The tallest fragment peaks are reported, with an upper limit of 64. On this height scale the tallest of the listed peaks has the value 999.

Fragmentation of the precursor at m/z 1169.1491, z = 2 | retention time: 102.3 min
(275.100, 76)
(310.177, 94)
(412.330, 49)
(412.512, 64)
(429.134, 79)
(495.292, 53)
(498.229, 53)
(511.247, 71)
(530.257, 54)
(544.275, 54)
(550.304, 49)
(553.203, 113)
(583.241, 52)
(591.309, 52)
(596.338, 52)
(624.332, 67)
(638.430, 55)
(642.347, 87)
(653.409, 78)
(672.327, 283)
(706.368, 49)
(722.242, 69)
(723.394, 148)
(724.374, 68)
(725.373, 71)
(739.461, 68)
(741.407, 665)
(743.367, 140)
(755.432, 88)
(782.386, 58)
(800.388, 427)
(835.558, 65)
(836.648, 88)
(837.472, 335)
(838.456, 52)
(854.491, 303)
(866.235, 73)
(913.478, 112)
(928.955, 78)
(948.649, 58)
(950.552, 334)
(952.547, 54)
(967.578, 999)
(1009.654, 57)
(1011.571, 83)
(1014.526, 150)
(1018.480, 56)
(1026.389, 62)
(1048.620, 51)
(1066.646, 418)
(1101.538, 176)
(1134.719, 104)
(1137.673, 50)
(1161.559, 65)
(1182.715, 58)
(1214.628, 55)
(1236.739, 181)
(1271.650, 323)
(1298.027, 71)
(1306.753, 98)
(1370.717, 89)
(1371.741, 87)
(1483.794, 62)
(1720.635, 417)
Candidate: IDNSVLVLIVGLSTIGAGAYAYK
Certainty: almost certain, 99%
PTMs: none
Chemical formula: C108H177N25O32
Calculated monoisotopic mass: 2336.2991 Da
Error: -6.6 ppm
Bonds covered: 14 of 22
Taxon: Bos taurus
Measured neutral mass: 2336.284 Da
Ion assignments:
- 310.18: y2
- 544.28: y4
- 672.33: y6
- 743.37: y7
- 800.39: y8
- 913.48: y9
- 1014.53: y10
- 1101.54: y11
- 1214.63: y12
- 1271.65: y13
- 1370.72: y14
- 1483.79: y15
- 642.35: b6
- 741.41: b7
- 854.49: b8
- 967.58: b9
- 1066.65: b10
- 1236.74: b12
- 511.25: b5-H2O
- 624.33: b6-H2O
- 723.39: b7-H2O
- 724.37: b7-NH3
- 837.47: b8-NH3
- 950.55: b9-NH3
- 1048.62: b10-H2O
- 1306.75: b13-NH3

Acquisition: organism=Bos taurus. Protease: trypsin. Source instrument: timsTOF Pro.